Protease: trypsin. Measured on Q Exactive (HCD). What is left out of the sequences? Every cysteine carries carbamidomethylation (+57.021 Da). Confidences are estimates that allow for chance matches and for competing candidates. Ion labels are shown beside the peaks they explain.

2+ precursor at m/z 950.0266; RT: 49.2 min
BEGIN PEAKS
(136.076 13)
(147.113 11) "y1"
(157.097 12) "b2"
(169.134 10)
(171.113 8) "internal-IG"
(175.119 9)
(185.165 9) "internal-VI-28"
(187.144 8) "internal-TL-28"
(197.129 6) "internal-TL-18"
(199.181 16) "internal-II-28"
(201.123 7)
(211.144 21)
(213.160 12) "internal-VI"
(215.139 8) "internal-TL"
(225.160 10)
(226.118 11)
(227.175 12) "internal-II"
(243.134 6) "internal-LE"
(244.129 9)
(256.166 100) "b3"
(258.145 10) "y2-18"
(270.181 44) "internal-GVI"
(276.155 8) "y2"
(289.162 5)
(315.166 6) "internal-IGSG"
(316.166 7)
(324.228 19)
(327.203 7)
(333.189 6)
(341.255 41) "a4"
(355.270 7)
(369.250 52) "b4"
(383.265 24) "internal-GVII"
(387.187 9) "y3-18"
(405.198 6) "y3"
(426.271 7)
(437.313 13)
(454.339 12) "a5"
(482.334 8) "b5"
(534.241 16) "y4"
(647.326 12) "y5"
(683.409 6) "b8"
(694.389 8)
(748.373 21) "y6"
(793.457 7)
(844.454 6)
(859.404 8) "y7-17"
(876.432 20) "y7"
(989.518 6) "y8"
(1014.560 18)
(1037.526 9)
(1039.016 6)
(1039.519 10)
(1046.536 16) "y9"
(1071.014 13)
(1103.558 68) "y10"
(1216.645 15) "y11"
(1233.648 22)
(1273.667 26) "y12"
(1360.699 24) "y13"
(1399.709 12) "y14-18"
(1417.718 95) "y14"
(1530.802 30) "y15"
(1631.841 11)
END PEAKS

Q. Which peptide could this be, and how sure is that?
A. VGVIIGSGIGGIQTLEEQ(deam)K
Confidence: near certain, 99%
Next best: none

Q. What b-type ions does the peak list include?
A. b2, b3, b4, b5 and b8.

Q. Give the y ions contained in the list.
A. y1, y2, y3, y4, y5, y6, y7, y8, y9, y10, y11, y12, y13, y14 and y15.

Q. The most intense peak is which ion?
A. The peak at m/z 256.166 is b3: the first 3 residues (VGV), charge 1+.

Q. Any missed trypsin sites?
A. Missed cleavages: none.